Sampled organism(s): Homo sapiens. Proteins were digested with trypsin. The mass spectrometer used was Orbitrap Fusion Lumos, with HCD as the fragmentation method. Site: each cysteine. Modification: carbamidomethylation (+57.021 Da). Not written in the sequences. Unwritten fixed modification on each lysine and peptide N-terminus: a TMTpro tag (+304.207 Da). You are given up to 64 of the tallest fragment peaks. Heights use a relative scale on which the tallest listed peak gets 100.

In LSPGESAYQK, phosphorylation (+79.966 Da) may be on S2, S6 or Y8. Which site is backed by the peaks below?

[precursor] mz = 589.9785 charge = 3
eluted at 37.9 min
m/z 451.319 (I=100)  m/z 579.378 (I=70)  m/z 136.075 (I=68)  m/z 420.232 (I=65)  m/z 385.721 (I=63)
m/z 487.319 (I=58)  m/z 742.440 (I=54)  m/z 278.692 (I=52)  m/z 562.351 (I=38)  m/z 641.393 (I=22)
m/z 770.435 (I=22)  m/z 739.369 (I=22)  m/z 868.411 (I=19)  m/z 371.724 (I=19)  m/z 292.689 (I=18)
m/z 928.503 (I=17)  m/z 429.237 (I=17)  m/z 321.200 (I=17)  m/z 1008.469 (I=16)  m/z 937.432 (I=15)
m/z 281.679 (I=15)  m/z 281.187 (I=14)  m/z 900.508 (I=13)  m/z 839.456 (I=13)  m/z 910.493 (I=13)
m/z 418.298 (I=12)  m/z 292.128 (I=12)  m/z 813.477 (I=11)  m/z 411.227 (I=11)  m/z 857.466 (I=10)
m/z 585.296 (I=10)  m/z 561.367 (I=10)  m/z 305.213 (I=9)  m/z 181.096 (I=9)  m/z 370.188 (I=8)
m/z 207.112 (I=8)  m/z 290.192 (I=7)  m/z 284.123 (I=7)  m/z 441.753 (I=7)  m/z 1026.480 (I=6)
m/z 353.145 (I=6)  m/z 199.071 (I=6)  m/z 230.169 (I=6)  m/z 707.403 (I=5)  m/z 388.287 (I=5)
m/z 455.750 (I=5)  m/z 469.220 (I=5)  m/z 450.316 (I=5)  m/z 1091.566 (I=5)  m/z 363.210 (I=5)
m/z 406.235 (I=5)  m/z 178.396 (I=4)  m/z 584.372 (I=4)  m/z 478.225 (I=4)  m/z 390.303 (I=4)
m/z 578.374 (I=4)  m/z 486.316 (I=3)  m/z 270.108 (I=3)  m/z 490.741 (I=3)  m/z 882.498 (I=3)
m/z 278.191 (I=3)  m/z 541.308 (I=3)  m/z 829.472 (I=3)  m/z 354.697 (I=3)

With the modification at S2, the peptide reads LS[+79.9663]PGESAYQK. With the modification on S2 there is a fit to b4 at 739.369, b5 at 868.411 and y5 at 900.508; with it on S6 there is not. The modification must be on S2, not on Y8, to fit b4 at 739.369, y3 at 742.440 and b5 at 868.411.

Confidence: 99%
Peaks accounted for:
* 136.08 = imm Y
* 281.68 = y2-NH3++
* 284.12 = internal PGE
* 290.19 = y2++
* 292.13 = internal YQ
* 305.21 = whole tag
* 363.21 = y3-NH3++
* 371.72 = y3++
* 390.30 = a1
* 418.30 = b1
* 441.75 = y5-H2O++
* 451.32 = y1
* 487.32 = b2-H3PO4
* 561.37 = y2-H2O
* 562.35 = y2-NH3
* 579.38 = y2
* 584.37 = b3-H3PO4
* 585.30 = b2
* 641.39 = b4-H3PO4
* 739.37 = b4
* 742.44 = y3
* 770.44 = b5-H3PO4
* 813.48 = y4
* 857.47 = b6-H3PO4
* 868.41 = b5
* 882.50 = y5-H2O
* 900.51 = y5
* 928.50 = b7-H3PO4
* 937.43 = b6-H2O
* 1008.47 = b7-H2O
* 1026.48 = b7
* 1091.57 = b8-H3PO4